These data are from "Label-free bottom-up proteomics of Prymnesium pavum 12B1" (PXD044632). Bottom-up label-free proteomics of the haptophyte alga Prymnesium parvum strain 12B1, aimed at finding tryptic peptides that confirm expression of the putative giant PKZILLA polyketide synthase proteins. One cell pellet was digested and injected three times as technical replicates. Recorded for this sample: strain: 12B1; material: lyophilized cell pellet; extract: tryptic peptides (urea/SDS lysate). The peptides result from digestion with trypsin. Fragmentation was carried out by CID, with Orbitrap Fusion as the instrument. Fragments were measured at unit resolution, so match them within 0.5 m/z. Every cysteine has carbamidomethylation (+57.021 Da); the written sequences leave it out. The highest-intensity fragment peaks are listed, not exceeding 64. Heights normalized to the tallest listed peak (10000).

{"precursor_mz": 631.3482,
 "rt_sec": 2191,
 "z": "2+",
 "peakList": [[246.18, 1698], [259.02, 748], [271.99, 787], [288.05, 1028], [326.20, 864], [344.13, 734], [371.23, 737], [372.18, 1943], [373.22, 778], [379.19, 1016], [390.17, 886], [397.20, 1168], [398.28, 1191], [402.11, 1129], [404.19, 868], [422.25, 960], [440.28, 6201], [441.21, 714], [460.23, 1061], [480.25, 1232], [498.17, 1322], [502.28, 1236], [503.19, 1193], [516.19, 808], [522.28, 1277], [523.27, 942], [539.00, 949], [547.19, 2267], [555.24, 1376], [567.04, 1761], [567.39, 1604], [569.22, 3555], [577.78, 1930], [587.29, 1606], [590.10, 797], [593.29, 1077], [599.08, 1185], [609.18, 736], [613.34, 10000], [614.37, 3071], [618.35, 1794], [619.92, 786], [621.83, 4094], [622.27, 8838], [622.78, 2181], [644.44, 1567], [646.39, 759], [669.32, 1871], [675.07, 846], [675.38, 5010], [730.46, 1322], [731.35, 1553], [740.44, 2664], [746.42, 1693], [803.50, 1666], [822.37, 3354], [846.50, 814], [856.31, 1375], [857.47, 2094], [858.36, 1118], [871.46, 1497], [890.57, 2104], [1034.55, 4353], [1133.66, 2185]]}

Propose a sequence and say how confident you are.
KVYMASAAPPVK - very strong

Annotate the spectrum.
- y2+, 246.18
- y3-NH3+ or y7-H2O++, 326.20
- y4-H2O+, 422.25
- y4+, 440.28
- y4+ iso1, 441.21
- b4+, 522.28
- y11++, 567.39
- b5+, 593.29
- p-H2O++, 622.27
- y7+, 669.32
- y8+, 740.44
- b8+, 822.37
- y9+, 871.46
- y10+, 1034.55
- y11+, 1133.66

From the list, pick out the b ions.
b4, b5 and b8.

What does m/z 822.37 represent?
The peak at m/z 822.37 is b8+: the first 8 residues (KVYMASAA), charge 1+.

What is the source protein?
Amidophosphoribosyltransferase (AB1Y20_022375, A0AB34JIM6), residues 449 to 460.

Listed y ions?
y2, y4, y7, y8, y9, y10 and y11.